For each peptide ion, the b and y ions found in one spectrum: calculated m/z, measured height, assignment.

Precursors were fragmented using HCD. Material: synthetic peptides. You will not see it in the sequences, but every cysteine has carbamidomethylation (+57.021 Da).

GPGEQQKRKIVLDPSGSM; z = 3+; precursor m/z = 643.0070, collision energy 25
150.058 69 (y1)
237.090 45 (y2)
294.112 12 (y3)
381.144 2 (y4)
478.197 26 (y5)
561.823 2 (b10++)
593.224 2 (y6)
667.899 14 (b12++)
725.412 90 (b13++)
773.939 7 (b14++)
817.455 50 (b15++)
845.965 95 (b16++)
886.970 7 (y16++)
889.481 100 (b17++)

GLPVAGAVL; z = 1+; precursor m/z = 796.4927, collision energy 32
171.113 5 (b2)
231.170 8 (y2)
268.166 100 (b3)
367.234 16 (b4)
430.266 7 (y5)
438.271 24 (b5)
495.293 65 (b6)
566.330 56 (b7)
626.387 44 (y7)
665.398 19 (b8)

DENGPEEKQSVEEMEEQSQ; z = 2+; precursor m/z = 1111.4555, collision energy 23
147.076 21 (y1)
234.108 65 (y2)
362.167 53 (y3)
416.141 12 (b4)
491.210 38 (y4)
620.252 29 (y5)
642.237 6 (b6)
736.313 26 (b13++)
751.293 29 (y6)
771.279 18 (b7)
801.833 12 (b14++)
866.354 41 (b15++)
880.335 18 (y7)
899.374 6 (b8)
903.889 21 (y15++)
930.876 50 (b16++)
932.399 26 (y16++)
989.421 26 (y17++)
994.905 62 (b17++)
1009.378 41 (y8)
1027.433 21 (b9)
1038.421 100 (b18++)
1108.446 12 (y9)
1114.465 15 (b10)
1195.478 15 (y10)
1213.533 50 (b11)
1342.576 21 (b12)
1471.618 15 (b13)
1602.659 6 (b14)

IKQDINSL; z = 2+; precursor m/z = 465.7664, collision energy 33
132.102 100 (y1)
219.134 87 (y2)
242.186 13 (b2)
243.140 10 (b4++)
370.245 19 (b3)
409.224 5 (y7++)
485.272 33 (b4)
598.356 22 (b5)
712.399 16 (b6)
799.431 14 (b7)
817.441 20 (y7)

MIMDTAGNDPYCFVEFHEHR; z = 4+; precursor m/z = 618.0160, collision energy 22
245.132 16 (b2)
312.178 1 (y2)
363.178 1 (y5++)
376.172 1 (b3)
420.857 3 (y9+++)
477.233 3 (y7++)
491.199 4 (b4)
507.563 49 (y11+++)
545.905 14 (y12+++)
550.767 11 (y8++)
583.919 2 (y13+++)
592.247 8 (b5)
602.927 1 (y14+++)
630.783 33 (y9++)
660.288 1 (y16+++)
663.284 10 (b6)
712.314 20 (y10++)
720.305 5 (b7)
725.348 1 (y5)
742.311 5 (y18+++)
760.841 100 (y11++)
818.354 16 (y12++)
834.348 2 (b8)
854.390 3 (y6)
875.376 4 (y13++)
903.886 13 (y14++)
939.405 3 (y15++)
949.375 9 (b9)
1047.442 1 (y17++)